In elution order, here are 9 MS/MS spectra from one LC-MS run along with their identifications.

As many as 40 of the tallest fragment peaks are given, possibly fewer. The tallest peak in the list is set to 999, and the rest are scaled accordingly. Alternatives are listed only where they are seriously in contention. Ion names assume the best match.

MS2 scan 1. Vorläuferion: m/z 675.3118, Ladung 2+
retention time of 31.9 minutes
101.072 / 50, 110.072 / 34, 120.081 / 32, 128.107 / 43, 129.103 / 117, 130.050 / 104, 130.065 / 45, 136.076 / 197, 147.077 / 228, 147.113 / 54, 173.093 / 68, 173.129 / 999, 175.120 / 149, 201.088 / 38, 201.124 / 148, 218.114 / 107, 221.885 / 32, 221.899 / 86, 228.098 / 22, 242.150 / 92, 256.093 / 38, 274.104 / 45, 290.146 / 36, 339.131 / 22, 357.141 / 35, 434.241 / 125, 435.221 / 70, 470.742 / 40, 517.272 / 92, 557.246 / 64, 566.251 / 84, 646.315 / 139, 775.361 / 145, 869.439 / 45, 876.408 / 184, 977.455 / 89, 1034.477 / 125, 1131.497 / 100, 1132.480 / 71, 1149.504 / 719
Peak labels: 173.129 [a2+]; 175.120 [y1+]; 201.124 [b2+]; 256.093 [internal N(deam)GT-H2O]; 274.104 [internal N(deam)GT]; 290.146 [y2+]; 517.272 [y4+]; 566.251 [y10-H2O++]; 646.315 [y5+]; 775.361 [y6+]; 876.408 [y7+]; 977.455 [y8+]; 1034.477 [y9+]; 1131.497 [y10-H2O+]; 1132.480 [y10-NH3+]; 1149.504 [y10+]
Rank 1: SIN(deam)GTTEENLDR - 99%
Calculated monoisotopic mass: 1348.6107 Da
Cleavages seen: 9 of 11
Stretches of unproven order: S1-I2, N9-L10

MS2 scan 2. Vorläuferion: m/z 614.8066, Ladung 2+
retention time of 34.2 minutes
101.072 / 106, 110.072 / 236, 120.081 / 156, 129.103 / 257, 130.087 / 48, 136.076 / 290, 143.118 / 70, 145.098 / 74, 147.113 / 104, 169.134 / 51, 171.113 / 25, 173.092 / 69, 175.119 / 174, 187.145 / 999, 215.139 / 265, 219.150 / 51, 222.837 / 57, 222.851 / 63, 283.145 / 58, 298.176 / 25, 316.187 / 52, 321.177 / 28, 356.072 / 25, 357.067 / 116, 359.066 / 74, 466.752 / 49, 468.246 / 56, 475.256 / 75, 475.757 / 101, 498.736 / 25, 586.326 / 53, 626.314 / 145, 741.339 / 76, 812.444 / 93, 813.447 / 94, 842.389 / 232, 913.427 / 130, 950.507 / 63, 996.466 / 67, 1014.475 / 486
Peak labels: 120.081 [imm(F)]; 129.103 [y1-H2O+]; 130.087 [y1-NH3+]; 145.098 [internal TA-CO]; 147.113 [y1+]; 173.092 [internal TA]; 187.145 [a2+]; 215.139 [b2+]; 298.176 [b3-H2O+]; 316.187 [b3+]; 321.177 [y3+]; 468.246 [y4+]; 498.736 [y10-H2O++]; 626.314 [y6+]; 741.339 [y7+]; 842.389 [y8+]; 913.427 [y9+]; 996.466 [y10-H2O+]; 1014.475 [y10+]
Rank 1: TITATDGTFSSK - 99%
Calculated monoisotopic mass: 1227.5983 Da
Cleavages seen: 8 of 11
Stretches of unproven order: T1-I2, G7-T8

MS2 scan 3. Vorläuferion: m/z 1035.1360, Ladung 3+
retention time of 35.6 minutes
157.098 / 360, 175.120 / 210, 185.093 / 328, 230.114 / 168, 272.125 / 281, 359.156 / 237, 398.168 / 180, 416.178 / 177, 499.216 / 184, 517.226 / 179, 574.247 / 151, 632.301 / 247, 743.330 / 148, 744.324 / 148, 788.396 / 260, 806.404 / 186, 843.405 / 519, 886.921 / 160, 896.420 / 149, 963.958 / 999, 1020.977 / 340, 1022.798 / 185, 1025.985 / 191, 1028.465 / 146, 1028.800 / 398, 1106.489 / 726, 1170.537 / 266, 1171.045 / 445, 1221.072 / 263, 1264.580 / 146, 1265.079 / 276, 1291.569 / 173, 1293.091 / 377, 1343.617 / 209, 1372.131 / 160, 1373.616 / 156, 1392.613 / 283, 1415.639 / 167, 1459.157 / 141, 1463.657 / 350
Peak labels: 175.120 [y1+]; 632.301 [y6+]; 843.405 [y16++]; 886.921 [y17++]; 963.958 [y19++]; 1020.977 [y20++]; 1170.537 [y23++]; 1171.045 [y23++ isotope]; 1221.072 [y24++]; 1264.580 [y25++]; 1265.079 [y25++ isotope]; 1293.091 [y26++]; 1343.617 [y27++]; 1372.131 [y28++]; 1415.639 [y29++]; 1459.157 [y30++]
Rank 1: (ac)-SGSSGTGSTGNQNPGSPRPGSTGTWNPGSSER - 90%
Calculated monoisotopic mass: 3102.3623 Da
Cleavages seen: 14 of 31
Stretches of unproven order: S1-G2, G10-Q12, P14-G15, P17-N26, P27-E31

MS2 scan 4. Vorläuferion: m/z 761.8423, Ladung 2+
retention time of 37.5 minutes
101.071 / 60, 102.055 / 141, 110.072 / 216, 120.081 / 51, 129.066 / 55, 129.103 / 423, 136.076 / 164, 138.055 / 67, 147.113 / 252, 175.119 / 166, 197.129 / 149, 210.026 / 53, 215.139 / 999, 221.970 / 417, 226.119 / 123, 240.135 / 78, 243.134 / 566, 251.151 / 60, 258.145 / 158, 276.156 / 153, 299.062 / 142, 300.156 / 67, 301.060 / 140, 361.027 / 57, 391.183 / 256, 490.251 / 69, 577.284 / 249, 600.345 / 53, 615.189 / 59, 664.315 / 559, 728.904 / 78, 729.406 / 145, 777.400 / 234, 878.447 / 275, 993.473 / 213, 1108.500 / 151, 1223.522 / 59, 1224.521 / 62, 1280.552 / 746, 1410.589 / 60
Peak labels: 102.055 [imm(E)]; 129.103 [y1-H2O+]; 147.113 [y1+]; 215.139 [a2+]; 243.134 [b2+]; 258.145 [y2-H2O+]; 276.156 [y2+]; 300.156 [b3+]; 391.183 [y3+]; 490.251 [y4+]; 577.284 [y5+]; 664.315 [y6+]; 777.400 [y7+]; 878.447 [y8+]; 993.473 [y9+]; 1108.500 [y10+]; 1223.522 [y11+]; 1224.521 [y11+ isotope]; 1280.552 [y12+]
Rank 1: LEGDDDTLSSVDEK - 99%
Calculated monoisotopic mass: 1521.6682 Da
Cleavages seen: 12 of 13
Stretches of unproven order: L1-E2

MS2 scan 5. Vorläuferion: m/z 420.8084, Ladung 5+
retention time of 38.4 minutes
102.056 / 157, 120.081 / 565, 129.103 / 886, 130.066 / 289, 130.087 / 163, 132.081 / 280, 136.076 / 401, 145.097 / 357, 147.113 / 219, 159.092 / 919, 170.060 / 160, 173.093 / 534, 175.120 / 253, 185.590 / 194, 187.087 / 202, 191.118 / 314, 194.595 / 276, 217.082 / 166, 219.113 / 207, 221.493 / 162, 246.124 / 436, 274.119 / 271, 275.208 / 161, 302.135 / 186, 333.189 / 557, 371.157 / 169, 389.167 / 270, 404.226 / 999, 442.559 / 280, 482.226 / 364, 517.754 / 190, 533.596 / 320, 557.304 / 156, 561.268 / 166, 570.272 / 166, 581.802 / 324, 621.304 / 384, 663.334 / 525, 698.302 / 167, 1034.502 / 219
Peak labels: 102.056 [imm(E)]; 129.103 [y1-H2O+]; 130.087 [y1-NH3+]; 136.076 [imm(Y)]; 145.097 [a2+]; 147.113 [y1+]; 159.092 [imm(W)]; 173.093 [b2+]; 217.082 [internal ES]; 246.124 [internal SW-CO]; 274.119 [internal SW]; 275.208 [y2+]; 302.135 [b3+]; 371.157 [b4-H2O+]; 389.167 [b4+]; 442.559 [y10+++]; 517.754 [y8++]; 533.596 [y12+++]; 581.802 [y9++]; 663.334 [y10++]; 1034.502 [y8+]
Rank 1: TAESLSWYKDEEEKEKK - 99%
Calculated monoisotopic mass: 2099.0059 Da
Cleavages seen: 9 of 16
Stretches of unproven order: T1-A2, S6-W7, D10-E15

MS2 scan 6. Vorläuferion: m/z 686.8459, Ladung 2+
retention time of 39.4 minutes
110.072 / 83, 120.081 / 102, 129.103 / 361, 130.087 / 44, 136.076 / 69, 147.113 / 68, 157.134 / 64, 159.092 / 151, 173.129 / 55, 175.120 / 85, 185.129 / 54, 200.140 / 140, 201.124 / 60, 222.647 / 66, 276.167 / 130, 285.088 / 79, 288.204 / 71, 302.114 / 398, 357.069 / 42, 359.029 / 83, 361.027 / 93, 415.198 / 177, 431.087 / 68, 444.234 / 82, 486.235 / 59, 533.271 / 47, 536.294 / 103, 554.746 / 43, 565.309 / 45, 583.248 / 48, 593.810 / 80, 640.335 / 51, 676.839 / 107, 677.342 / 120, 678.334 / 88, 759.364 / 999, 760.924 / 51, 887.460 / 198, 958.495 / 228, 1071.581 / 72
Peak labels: 157.134 [internal IA-CO]; 159.092 [imm(W)]; 175.120 [y1+]; 185.129 [internal IA]; 200.140 [internal AK]; 276.167 [y2+]; 302.114 [b2+]; 415.198 [b3+]; 444.234 [y7++]; 486.235 [b4+]; 533.271 [y4+]; 536.294 [y9++]; 593.810 [y10++]; 678.334 [parent-NH3++]; 759.364 [y6+]; 887.460 [y7+]; 958.495 [y8+]; 1071.581 [y9+]
Rank 1: WDIAKPEQETR - 99%
Calculated monoisotopic mass: 1371.6783 Da
Cleavages seen: 8 of 10
Stretches of unproven order: P6-E7, Q8-E9

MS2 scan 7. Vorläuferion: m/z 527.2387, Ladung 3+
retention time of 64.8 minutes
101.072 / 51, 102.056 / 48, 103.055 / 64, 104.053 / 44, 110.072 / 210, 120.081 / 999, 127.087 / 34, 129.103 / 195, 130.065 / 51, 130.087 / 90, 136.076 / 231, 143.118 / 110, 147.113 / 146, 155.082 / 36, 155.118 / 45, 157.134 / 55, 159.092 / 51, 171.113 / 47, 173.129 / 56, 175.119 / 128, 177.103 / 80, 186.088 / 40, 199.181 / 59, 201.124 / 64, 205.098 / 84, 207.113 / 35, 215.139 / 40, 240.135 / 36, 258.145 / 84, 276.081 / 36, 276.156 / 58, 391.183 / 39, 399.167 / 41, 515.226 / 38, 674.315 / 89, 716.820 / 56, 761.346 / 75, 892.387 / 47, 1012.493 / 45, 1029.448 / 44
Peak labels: 101.072 [imm(Q)]; 102.056 [imm(E)]; 104.053 [imm(M)]; 110.072 [imm(H)]; 120.081 [imm(F)]; 129.103 [y1-H2O+]; 130.087 [y1-NH3+]; 147.113 [y1+]; 159.092 [imm(W)]; 177.103 [a2+]; 205.098 [b2+]; 258.145 [y2-H2O+]; 276.156 [y2+]; 391.183 [y3+]; 399.167 [internal PWD]; 515.226 [y8++]; 674.315 [y5+]; 716.820 [y12++]; 761.346 [y6+]; 892.387 [y7+]; 1029.448 [y8+]
Rank 1: FGFAQHMSPWDEK - 99%
Calculated monoisotopic mass: 1578.6925 Da
Cleavages seen: 9 of 12
Stretches of unproven order: F3-Q5, P9-W10

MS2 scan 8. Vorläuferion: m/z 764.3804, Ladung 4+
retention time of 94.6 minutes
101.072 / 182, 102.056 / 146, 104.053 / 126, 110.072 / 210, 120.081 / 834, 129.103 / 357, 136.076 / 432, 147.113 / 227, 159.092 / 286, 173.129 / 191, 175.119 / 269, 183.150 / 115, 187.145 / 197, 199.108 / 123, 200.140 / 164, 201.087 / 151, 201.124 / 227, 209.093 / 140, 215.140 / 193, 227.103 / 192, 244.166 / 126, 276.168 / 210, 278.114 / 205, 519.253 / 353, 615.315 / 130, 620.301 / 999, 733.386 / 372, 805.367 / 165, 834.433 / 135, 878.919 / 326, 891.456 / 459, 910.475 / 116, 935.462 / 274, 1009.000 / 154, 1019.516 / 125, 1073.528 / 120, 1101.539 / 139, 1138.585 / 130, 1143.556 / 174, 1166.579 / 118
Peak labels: 101.072 [imm(Q)]; 102.056 [a1+]; 110.072 [imm(H)]; 120.081 [imm(F)]; 159.092 [imm(W)]; 175.119 [y1+]; 187.145 [internal LT-CO]; 199.108 [a2+]; 201.087 [internal AE]; 209.093 [b2-H2O+]; 215.140 [internal LT]; 227.103 [b2+]; 276.168 [y2+]; 519.253 [y4+]; 620.301 [y5+]; 733.386 [y6+]; 834.433 [y7+]; 878.919 [b15-H2O++]; 891.456 [y8+]; 935.462 [b16-H2O++]; 1009.000 [b17-H2O++]; 1019.516 [y9+]; 1073.528 [b18-NH3++]; 1101.539 [b19-H2O++]; 1166.579 [y10+]
Rank 1: EPAENNKPELTWVHEIFQGTLTNETR at M+1 - 90%
Calculated monoisotopic mass: 3052.4890 Da
Cleavages seen: 10 of 25
Stretches of unproven order: E1-P2, A3-I16, N23-E24

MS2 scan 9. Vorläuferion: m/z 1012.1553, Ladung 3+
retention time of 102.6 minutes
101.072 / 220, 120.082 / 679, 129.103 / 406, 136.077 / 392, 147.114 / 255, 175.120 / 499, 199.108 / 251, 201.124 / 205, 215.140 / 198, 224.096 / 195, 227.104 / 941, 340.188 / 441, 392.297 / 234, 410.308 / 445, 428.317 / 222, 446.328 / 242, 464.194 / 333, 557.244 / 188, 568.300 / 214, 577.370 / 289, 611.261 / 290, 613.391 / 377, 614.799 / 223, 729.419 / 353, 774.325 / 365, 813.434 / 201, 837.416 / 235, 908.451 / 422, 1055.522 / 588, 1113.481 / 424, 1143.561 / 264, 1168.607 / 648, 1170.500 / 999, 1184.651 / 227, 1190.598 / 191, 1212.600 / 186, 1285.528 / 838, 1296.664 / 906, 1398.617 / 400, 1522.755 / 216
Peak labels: 101.072 [imm(Q)]; 120.082 [imm(F)]; 136.077 [imm(Y)]; 175.120 [y1+]; 199.108 [internal PE-CO]; 227.104 [internal PE]; 340.188 [internal PEI]; 464.194 [y3+]; 557.244 [y8++]; 568.300 [internal PEILD]; 611.261 [y4+]; 774.325 [y5+]; 837.416 [b8+]; 908.451 [b9+]; 1055.522 [b10+]; 1113.481 [y8+]; 1168.607 [b11+]; 1170.500 [y9+]; 1285.528 [y10+]; 1296.664 [b12+]; 1398.617 [y11+]; 1522.755 [b14+]
Rank 1: ASVEEALHAFIQPEILDGPNQYFC(cam)ER at M+1 - 90%
Calculated monoisotopic mass: 3032.4338 Da
Cleavages seen: 14 of 25
Stretches of unproven order: A1-H8, P13-E14, P19-Q21, C24-E25

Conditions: The analysed material came from Homo sapiens. Sample conditions: material: bladder tissue; method: LC-MS/MS, Q Exactive HF. Precursors were fragmented using HCD.